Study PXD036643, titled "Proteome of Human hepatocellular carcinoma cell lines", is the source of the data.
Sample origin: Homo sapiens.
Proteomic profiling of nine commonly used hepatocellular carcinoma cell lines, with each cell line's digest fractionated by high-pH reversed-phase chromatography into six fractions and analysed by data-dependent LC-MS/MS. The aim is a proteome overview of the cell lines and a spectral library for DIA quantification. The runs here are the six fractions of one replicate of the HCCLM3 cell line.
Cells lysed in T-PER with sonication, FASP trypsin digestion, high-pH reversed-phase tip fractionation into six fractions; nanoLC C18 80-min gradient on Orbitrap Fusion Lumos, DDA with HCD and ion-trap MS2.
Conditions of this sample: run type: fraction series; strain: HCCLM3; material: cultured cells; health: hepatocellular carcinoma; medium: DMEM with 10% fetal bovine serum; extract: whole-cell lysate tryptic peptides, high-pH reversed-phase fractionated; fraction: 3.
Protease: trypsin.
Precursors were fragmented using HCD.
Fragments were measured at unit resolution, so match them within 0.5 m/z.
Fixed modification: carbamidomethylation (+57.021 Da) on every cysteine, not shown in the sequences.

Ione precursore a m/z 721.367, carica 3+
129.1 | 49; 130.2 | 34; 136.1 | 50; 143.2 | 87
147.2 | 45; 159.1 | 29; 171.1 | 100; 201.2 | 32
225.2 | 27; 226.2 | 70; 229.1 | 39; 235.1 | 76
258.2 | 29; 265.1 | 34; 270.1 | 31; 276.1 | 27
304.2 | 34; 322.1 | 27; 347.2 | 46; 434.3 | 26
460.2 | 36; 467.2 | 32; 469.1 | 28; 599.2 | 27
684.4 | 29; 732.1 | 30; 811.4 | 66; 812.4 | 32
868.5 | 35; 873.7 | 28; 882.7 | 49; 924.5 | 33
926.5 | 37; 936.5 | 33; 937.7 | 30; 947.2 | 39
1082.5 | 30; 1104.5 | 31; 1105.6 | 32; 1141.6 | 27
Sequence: VAVEWDKDHGVLESHLAEK
Confidence: 99%
Modifications: none
Backbone bonds with an ion: 11 of 18
Protein match: Soluble calcium-activated nucleotidase 1 (CANT1, Q8WVQ1)
Protein positions: 143-161
Taxon: Homo sapiens
Observed mass: 2161.079 Da
Residues whose order the peaks leave open: V1-A2, W5-D6, K7-H9, G10-V11, L12-E13, S14-H15
Peaks accounted for:
y1-H2O 129.1
a2 143.2
y1 147.2
imm W 159.1
b2 171.1
y2-H2O 258.2
b3 270.1
y2 276.1
y3 347.2
y4 460.2
y6 684.4
y13^2 732.1
b7-NH3 811.4
b7-NH3 iso1 812.4
y15-H2O^2 873.7
y15^2 882.7
y8 926.5
y16^2 947.2
y10 1082.5